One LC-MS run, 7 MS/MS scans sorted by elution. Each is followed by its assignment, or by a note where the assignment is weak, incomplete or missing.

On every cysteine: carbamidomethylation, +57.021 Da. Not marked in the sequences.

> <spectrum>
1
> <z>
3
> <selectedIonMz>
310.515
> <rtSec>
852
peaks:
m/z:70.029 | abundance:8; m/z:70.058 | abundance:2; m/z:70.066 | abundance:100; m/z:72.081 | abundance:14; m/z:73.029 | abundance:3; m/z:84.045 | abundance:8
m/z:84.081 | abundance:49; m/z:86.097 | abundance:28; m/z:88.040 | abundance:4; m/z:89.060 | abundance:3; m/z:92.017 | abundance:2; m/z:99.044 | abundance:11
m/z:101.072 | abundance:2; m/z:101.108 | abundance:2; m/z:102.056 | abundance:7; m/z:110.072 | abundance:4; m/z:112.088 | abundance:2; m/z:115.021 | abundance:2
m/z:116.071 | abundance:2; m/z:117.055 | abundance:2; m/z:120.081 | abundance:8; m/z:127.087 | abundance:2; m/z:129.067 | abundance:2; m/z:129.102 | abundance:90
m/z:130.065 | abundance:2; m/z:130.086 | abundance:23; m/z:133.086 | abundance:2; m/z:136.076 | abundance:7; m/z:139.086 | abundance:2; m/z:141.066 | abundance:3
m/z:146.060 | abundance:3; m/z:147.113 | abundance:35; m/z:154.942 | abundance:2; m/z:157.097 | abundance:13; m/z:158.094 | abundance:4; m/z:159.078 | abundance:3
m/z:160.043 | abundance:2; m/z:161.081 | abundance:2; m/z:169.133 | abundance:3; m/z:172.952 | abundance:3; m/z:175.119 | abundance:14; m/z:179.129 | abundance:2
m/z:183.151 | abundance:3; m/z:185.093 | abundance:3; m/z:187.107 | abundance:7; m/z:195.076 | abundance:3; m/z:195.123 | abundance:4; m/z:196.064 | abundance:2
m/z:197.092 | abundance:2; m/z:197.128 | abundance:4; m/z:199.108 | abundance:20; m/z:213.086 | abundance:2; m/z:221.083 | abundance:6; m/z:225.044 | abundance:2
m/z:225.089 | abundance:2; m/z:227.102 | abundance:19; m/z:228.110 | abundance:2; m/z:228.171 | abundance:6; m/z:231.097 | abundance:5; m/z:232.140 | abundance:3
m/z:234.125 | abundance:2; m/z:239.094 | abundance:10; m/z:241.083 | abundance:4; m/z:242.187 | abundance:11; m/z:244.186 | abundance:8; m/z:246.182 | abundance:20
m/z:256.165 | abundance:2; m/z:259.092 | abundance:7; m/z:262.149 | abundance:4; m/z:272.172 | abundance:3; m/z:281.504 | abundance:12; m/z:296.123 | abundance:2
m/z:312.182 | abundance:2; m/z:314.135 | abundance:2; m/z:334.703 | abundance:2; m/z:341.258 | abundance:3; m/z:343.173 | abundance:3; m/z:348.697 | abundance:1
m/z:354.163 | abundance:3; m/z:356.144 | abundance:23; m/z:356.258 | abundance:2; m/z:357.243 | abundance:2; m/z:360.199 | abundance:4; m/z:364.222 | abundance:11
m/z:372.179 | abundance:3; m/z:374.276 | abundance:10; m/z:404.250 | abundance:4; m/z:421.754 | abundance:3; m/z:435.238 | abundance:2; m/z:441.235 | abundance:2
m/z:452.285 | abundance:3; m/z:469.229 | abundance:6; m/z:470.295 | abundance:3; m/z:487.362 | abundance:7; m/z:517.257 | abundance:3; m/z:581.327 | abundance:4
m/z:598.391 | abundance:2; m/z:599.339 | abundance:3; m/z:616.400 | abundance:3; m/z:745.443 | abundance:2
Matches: {"SPEELKVK": "confident"}
Bonds covered: 7 of 7; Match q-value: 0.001; Taxon: Mus musculus; Order not shown by the fragments: none
Matched peaks: 147.113 -> y1 +K, 246.182 -> y2 +V, 374.276 -> y3 +K, 487.362 -> y4 +L, 244.186 -> y4^2+, 616.400 -> y5 +E, 745.443 -> y6 +E, 421.754 -> y7^2+ +P, 281.504 -> y7^3+, 185.093 -> b2 +SP, 314.135 -> b3 +E, 129.102 -> y1-H2O, 130.086 -> y1-NH3, 228.171 -> y2-H2O, 179.129 -> y3-NH3^2+, 598.391 -> y5-H2O, 364.222 -> y6-H2O^2+, 296.123 -> b3-H2O, 157.097 -> a2, 356.144 -> internal PEE, 372.179 -> internal EEL, 469.229 -> internal PEEL, 470.295 -> internal ELKV, 70.066 -> P immonium, 72.081 -> V immonium, 84.045 -> E-H2O immonium, 84.081 -> K-NH3 immonium, 86.097 -> L/I immonium, 101.108 -> K immonium, 102.056 -> E immonium

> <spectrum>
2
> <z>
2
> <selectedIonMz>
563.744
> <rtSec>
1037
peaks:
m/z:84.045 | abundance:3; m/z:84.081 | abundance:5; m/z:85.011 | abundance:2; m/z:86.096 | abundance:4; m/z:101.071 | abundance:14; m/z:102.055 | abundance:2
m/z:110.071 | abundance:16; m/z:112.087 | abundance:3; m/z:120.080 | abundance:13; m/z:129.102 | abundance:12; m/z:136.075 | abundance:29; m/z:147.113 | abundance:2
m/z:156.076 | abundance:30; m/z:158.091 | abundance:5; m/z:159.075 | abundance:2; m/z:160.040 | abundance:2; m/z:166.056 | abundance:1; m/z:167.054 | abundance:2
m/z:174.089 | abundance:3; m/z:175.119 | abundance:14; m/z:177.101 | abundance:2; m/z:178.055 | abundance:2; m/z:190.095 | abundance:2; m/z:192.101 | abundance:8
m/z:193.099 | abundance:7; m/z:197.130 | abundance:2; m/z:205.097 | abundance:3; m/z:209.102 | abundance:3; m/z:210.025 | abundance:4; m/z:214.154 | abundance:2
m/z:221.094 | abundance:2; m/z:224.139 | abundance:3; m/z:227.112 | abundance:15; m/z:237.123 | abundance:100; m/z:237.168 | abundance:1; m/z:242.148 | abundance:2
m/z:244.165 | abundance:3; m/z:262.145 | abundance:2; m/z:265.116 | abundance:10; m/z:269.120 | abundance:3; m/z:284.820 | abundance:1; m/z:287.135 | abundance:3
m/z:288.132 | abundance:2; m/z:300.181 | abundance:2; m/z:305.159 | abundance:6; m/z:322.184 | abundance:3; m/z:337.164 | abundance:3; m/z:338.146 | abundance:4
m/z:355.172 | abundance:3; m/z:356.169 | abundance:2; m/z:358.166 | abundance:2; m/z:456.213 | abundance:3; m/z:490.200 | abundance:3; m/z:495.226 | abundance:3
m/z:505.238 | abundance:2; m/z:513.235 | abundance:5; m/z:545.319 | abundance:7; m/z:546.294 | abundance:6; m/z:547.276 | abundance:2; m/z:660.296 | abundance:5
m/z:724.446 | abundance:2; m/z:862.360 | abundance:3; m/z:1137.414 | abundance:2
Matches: {"TYSDFGTQAH": "confident"}
Bonds covered: 7 of 9; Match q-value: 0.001; Taxon: Mus musculus; Order not shown by the fragments: T1-Y2, S3-D4
Matched peaks: 156.076 -> y1 +H, 227.112 -> y2 +A, 355.172 -> y3 +Q, 456.213 -> y4 +T, 513.235 -> y5 +G, 660.296 -> y6 +F, 862.360 -> y8 +SD, 265.116 -> b2 +TY, 209.102 -> y2-H2O, 338.146 -> y3-NH3, 495.226 -> y5-H2O, 237.123 -> a2, 159.075 -> internal GT, 177.101 -> internal FG-CO, 205.097 -> internal FG, 358.166 -> internal GTQA, 84.045 -> Q-NH3 immonium, 101.071 -> Q immonium, 110.071 -> H immonium, 120.080 -> F immonium, 136.075 -> Y immonium

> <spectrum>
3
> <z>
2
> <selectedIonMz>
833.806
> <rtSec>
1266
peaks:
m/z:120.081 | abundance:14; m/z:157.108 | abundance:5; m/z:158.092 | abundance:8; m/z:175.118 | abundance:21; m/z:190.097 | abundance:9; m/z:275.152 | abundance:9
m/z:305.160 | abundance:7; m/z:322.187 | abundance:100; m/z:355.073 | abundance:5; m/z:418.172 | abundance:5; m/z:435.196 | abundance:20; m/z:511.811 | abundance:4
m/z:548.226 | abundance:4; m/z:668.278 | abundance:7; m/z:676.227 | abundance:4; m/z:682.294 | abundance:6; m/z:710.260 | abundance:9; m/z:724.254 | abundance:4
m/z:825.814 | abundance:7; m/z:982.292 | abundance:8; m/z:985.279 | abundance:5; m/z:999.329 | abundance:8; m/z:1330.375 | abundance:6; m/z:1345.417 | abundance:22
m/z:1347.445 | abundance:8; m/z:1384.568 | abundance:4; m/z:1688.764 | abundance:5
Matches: unknown

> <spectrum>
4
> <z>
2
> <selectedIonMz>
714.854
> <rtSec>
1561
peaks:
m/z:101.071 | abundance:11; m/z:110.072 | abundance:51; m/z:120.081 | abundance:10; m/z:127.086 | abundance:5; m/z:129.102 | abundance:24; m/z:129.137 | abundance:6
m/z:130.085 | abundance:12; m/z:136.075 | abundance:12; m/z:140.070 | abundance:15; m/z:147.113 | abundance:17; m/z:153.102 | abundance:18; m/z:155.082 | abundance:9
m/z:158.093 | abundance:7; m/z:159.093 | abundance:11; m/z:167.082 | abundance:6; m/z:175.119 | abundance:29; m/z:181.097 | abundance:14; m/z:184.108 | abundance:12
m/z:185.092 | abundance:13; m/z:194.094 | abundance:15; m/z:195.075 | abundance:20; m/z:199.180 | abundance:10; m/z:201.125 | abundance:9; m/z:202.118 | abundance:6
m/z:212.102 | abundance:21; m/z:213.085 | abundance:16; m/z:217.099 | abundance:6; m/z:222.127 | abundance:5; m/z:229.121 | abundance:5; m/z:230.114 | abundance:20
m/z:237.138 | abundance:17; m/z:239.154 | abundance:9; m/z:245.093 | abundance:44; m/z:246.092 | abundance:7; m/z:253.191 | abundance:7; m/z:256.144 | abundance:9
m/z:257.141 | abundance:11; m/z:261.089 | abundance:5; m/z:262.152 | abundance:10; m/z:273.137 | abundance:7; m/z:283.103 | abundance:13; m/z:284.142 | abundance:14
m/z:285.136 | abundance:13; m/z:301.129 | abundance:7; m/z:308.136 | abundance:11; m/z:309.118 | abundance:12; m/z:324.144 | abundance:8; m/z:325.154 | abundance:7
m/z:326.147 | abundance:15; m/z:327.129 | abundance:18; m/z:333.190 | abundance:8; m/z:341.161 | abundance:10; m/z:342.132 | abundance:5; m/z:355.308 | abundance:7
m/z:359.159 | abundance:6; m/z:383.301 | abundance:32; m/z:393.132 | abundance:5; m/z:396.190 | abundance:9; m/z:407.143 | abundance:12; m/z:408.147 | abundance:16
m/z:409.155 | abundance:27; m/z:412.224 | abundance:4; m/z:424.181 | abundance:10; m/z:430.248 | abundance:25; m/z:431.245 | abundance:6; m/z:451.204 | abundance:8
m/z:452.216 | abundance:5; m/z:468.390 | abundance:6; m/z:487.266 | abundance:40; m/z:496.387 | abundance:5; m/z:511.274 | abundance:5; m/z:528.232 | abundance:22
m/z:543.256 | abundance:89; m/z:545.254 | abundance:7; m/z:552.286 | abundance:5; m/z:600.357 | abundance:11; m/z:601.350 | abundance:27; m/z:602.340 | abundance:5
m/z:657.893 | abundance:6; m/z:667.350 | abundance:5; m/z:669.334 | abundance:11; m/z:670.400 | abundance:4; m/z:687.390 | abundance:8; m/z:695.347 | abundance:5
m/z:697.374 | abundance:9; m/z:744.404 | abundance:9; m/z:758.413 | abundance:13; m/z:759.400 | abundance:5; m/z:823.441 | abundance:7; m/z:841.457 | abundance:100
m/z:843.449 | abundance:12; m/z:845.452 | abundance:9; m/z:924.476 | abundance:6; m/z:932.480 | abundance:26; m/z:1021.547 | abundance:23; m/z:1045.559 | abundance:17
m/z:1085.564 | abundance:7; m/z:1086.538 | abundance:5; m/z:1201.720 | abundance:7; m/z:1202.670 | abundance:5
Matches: {"QTNPM(+15.99)PGSLGPWK": "confident"}
Bonds covered: 10 of 12; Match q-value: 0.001; Order not shown by the fragments: Q1-T2, P4-M5
Matched peaks: 147.113 -> y1 +K, 333.190 -> y2 +W, 430.248 -> y3 +P, 487.266 -> y4 +G, 600.357 -> y5 +L, 687.390 -> y6 +S, 744.404 -> y7 +G, 841.457 -> y8 +P, 1085.564 -> y10 +PM(+15.99), 230.114 -> b2 +QT, 129.102 -> y1-H2O, 130.085 -> y1-NH3, 823.441 -> y8-H2O, 412.224 -> y8-H2O^2+, 1021.547 -> y10-CH4SO, 212.102 -> b2-H2O, 213.085 -> b2-NH3, 326.147 -> b3-H2O, 327.129 -> b3-NH3, 424.181 -> b4-NH3, 101.071 -> a1, 202.118 -> a2, 341.161 -> internal GPW, 159.093 -> W immonium

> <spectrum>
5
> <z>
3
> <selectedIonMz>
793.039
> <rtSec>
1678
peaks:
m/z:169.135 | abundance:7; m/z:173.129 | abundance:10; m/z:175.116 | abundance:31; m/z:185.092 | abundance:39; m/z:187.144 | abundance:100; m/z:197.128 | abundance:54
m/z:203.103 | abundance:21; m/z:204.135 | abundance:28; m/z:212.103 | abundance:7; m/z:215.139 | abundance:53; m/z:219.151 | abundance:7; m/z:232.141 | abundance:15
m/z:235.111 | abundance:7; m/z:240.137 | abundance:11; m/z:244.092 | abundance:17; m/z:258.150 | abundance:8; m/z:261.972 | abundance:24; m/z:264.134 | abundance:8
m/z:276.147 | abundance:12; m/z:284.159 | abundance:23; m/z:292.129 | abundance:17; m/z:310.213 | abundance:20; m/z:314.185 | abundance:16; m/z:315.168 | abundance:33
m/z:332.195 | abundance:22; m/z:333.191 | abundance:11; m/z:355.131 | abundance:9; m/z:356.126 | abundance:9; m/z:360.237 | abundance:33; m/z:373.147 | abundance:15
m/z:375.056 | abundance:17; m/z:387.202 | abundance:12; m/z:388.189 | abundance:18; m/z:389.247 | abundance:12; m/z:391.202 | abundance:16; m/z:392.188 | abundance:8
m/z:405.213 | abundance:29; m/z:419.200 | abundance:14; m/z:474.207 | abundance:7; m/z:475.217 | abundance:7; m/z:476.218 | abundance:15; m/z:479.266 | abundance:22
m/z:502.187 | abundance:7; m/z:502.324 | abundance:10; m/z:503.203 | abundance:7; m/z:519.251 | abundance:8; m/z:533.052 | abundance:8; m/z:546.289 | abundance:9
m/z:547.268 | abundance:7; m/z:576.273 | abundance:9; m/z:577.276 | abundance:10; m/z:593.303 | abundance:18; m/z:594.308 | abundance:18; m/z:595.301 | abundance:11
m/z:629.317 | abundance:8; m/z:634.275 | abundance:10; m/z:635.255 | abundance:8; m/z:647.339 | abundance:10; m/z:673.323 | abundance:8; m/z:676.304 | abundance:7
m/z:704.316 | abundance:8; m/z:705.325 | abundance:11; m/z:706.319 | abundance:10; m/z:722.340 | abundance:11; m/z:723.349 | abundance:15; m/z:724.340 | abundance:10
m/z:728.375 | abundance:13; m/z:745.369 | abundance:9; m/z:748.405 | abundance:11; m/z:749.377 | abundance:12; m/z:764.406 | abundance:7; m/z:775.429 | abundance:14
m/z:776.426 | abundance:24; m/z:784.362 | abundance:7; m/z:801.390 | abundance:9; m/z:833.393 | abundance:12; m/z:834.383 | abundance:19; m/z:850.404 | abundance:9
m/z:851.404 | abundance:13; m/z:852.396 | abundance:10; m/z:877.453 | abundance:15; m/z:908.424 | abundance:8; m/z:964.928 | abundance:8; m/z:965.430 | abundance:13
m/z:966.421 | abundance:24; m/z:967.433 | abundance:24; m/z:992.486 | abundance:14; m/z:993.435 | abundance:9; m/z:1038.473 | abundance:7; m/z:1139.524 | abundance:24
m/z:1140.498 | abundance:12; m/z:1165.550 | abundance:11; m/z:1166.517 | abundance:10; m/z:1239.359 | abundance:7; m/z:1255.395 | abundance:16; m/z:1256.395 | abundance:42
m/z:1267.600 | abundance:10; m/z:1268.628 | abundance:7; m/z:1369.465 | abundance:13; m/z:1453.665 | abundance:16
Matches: {"TTVFSCN(+0.98)LGEKFDETTADGRK": "likely"}
Matched peaks: 360.237 -> y3 +GRK, 546.289 -> y5 +AD, 647.339 -> y6 +T, 748.405 -> y7 +T, 877.453 -> y8 +E, 1139.524 -> y10 +FD, 1453.665 -> y13 +GEK, 964.928 -> y17^2+, 1038.473 -> y18^2+ +F, 203.103 -> b2 +TT, 315.168 -> y6-H2O^2+, 185.092 -> b2-H2O, 284.159 -> b3-H2O, 965.430 -> y17^2+ isotope

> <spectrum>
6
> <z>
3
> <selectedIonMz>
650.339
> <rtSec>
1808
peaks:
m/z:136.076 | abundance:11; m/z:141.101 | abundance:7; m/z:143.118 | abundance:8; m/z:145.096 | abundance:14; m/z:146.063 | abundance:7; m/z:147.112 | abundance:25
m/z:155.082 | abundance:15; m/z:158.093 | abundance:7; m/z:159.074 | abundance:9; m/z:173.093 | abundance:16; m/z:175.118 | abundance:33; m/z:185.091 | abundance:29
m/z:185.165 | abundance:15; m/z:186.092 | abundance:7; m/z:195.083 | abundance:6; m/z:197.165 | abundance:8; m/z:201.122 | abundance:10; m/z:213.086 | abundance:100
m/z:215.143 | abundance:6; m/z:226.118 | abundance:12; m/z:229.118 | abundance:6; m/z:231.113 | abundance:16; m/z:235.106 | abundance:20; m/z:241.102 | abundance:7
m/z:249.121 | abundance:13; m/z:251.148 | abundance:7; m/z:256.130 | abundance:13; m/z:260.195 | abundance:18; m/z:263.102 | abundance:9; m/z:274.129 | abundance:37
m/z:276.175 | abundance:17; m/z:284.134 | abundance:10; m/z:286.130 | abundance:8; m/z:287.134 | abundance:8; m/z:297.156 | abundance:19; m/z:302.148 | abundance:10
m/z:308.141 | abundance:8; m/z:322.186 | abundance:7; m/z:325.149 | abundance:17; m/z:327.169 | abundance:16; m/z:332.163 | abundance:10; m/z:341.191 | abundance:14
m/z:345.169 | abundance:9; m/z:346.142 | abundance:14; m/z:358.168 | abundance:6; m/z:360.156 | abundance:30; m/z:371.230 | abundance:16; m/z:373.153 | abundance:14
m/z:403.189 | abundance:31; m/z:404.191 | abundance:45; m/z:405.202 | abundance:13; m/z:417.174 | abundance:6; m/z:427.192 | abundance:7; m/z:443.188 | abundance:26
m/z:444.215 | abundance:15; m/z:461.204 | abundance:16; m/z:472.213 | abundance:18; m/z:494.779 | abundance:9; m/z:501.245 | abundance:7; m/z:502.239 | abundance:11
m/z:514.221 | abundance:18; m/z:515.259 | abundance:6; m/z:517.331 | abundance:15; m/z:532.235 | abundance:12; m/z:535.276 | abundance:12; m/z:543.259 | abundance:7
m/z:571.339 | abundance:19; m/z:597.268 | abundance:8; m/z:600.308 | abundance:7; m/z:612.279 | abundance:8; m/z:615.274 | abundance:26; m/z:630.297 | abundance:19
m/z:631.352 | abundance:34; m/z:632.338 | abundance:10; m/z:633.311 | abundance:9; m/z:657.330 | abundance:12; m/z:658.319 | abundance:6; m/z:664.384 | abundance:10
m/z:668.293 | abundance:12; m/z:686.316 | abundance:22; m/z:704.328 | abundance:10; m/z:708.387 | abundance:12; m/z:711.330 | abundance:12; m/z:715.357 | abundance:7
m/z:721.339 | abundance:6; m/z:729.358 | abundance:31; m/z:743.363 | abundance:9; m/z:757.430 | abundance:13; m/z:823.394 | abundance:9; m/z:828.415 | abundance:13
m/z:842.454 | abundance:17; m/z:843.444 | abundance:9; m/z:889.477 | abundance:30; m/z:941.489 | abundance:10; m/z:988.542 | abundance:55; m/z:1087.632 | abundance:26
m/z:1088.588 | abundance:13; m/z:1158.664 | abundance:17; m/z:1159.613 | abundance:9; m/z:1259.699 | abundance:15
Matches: {"SAPDFTATAVVD(-18.01)GAFKEIK": "likely", "SAPDFTATAVVDGAFKE(-18.01)IK": "unlikely"}
Too few site-determining ions to place the modification firmly.
Taxon: Mus musculus
Matched peaks for the leading candidate: 147.112 -> y1 +K, 260.195 -> y2 +I, 517.331 -> y4 +KE, 889.477 -> y8, 988.542 -> y9 +V, 494.779 -> y9^2+, 1087.632 -> y10 +V, 1158.664 -> y11 +A, 1259.699 -> y12 +T, 159.074 -> b2 +SA, 256.130 -> b3 +P, 371.230 -> y3-H2O

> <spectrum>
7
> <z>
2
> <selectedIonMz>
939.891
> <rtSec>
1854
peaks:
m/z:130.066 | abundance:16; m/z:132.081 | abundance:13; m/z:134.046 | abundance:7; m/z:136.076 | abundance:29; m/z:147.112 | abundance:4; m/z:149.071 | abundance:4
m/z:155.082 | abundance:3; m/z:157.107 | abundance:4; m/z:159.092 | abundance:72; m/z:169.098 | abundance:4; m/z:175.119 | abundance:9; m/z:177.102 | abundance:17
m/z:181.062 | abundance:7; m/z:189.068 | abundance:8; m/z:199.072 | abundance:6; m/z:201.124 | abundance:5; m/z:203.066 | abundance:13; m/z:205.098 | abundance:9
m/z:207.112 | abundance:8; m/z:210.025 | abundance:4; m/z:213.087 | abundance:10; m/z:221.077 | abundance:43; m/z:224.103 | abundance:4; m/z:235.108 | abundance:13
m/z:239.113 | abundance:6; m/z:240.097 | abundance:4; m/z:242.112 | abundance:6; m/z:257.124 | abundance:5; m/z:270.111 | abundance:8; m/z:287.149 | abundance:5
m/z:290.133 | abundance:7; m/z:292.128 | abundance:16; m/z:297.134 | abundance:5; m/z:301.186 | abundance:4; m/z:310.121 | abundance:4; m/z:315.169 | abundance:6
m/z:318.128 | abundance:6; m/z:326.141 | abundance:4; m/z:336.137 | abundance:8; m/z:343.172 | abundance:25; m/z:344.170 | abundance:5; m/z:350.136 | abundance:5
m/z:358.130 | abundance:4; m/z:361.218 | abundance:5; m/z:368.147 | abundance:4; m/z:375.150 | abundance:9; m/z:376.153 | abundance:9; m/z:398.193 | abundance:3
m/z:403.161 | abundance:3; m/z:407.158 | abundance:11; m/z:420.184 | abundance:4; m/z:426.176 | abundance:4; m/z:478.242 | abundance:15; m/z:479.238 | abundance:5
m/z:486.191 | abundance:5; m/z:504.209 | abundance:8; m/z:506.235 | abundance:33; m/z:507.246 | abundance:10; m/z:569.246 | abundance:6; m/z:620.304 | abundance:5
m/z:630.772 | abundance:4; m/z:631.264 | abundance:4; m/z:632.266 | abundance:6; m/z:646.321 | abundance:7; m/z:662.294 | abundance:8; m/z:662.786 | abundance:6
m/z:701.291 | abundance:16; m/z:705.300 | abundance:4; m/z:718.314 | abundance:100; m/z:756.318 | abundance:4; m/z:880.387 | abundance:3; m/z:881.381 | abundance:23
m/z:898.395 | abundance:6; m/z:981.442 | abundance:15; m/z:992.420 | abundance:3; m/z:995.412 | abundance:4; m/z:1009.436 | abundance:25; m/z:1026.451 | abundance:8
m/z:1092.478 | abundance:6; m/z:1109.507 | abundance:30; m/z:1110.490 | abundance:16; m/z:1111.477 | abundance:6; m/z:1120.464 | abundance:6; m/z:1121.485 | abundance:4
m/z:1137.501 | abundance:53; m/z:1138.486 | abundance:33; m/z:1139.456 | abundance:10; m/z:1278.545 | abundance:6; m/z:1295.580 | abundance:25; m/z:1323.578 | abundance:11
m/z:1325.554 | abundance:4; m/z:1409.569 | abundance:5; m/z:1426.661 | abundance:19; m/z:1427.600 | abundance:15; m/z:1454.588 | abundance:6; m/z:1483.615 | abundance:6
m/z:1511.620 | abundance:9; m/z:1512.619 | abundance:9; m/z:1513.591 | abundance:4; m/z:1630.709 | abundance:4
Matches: {"RGEYPDYQQWMGFSD": "confident"}
Bonds covered: 11 of 14; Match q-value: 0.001; Order not shown by the fragments: R1-E3, P5-D6
Matched peaks: 134.046 -> y1 +D, 221.077 -> y2 +S, 368.147 -> y3 +F, 343.172 -> b3 +RGE, 506.235 -> b4 +Y, 718.314 -> b6 +PD, 881.381 -> b7 +Y, 1009.436 -> b8 +Q, 1137.501 -> b9 +Q, 569.246 -> b9^2+, 1323.578 -> b10 +W, 662.294 -> b10^2+, 1454.588 -> b11 +M, 1511.620 -> b12 +G, 756.318 -> b12^2+, 203.066 -> y2-H2O, 350.136 -> y3-H2O, 407.158 -> y4-H2O, 326.141 -> b3-NH3, 701.291 -> b6-NH3, 992.420 -> b8-NH3, 1120.464 -> b9-NH3, 478.242 -> a4, 981.442 -> a8, 1109.507 -> a9, 1295.580 -> a10, 177.102 -> internal GF-CO, 189.068 -> internal MG, 205.098 -> internal GF, 207.112 -> internal FS-CO, 213.087 -> internal PD, 235.108 -> internal FS, 257.124 -> internal QQ, 290.133 -> internal WM-CO, 292.128 -> internal YQ, 318.128 -> internal WM, 336.137 -> internal MGF, 375.150 -> internal WMG, 420.184 -> internal YQQ, 504.209 -> internal PDYQ, 632.266 -> internal PDYQQ, 136.076 -> Y immonium, 159.092 -> W immonium, 1512.619 -> b12 isotope

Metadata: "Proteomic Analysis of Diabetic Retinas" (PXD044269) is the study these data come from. The sample was prepared from Mus musculus. Recorded for this sample: strain: C57BL/6J; material: retina; extract: global proteome (no glycan enrichment). Enzyme: trypsin. Measured on LTQ Orbitrap Velos (HCD).